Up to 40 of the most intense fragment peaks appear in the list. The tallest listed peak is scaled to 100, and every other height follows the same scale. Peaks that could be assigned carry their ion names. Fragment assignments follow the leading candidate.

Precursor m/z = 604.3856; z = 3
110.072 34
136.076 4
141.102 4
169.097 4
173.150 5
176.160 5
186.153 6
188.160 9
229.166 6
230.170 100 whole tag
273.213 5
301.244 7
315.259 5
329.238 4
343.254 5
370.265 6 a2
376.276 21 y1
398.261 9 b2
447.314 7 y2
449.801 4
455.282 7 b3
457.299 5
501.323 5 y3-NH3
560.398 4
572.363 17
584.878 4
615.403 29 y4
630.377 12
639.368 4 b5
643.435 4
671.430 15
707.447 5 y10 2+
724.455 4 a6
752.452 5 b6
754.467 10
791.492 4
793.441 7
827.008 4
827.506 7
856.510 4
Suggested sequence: (tmt)-PAGPSISK(tmt)PAAK(tmt) (0.99)
Elemental formula: C74[13C]12H146N17[15N]3O21
Theoretical neutral mass: 1810.1285 Da
Error: +3.6 ppm
Explained intensity: 50%
Cleavages seen: 7 of 11
Source protein: Myosin light chain 6B (Myl6b, Q8CI43)
Protein positions: 12-23
Taxon: Mus musculus
Observed mass: 1810.135 Da
Order not shown by the fragments: P1-A2, P4-S5, S7-K8, P9-A10

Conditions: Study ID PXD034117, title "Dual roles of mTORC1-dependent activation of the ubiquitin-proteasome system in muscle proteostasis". The biological material was derived from Mus musculus. Experimental condition: material: skeletal muscle. The peptides come from proteins digested with trypsin. Analysis was carried out on Q Exactive HF.